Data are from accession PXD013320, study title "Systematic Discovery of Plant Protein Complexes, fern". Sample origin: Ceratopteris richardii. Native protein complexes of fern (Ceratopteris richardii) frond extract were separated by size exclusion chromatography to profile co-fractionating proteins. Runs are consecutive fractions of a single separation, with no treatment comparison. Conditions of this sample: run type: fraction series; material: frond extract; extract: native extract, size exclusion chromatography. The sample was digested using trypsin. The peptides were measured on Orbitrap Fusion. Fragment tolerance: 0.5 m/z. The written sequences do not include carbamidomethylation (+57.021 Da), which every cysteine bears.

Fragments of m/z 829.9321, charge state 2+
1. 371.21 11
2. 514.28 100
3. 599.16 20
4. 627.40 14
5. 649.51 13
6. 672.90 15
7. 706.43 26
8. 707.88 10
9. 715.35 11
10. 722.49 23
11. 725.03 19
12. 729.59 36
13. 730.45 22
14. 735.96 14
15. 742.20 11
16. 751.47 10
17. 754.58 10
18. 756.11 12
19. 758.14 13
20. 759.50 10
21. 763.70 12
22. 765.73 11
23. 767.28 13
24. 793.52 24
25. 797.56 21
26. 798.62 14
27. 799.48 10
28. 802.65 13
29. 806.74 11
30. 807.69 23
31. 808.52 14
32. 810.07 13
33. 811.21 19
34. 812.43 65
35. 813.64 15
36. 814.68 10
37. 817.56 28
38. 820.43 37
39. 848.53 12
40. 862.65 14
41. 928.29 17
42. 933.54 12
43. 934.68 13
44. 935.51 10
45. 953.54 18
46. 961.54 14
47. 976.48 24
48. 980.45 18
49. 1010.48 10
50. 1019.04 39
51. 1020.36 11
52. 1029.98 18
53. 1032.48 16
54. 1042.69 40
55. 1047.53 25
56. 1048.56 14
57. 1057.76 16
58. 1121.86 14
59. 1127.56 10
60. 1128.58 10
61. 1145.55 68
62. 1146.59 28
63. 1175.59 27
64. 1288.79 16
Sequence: WLALQAM(ox)SDIPGNVK 0.99
PTMs: oxidation on M7; Elemental formula: C74H119N19O22S; Calculated mass: 1657.8498 Da; Mass error: -0.1 ppm; Intensity explained: 37%; Order taken from the database: W1-A3, M7-D9, P11-K15
Ion assignments:
m/z 514.28: y5
m/z 627.40: y6
m/z 976.48: y9
m/z 1047.53: y10
m/z 1175.59: y11
m/z 1288.79: y12
m/z 371.21: b3
m/z 1032.48: b9
m/z 1145.55: b10
m/z 1127.56: b10-H2O
m/z 1128.58: b10-NH3
m/z 812.43: b7-H2O or y8-NH3
m/z 820.43: p-H2O²⁺
m/z 1048.56: y10 isotope
m/z 1146.59: b10 isotope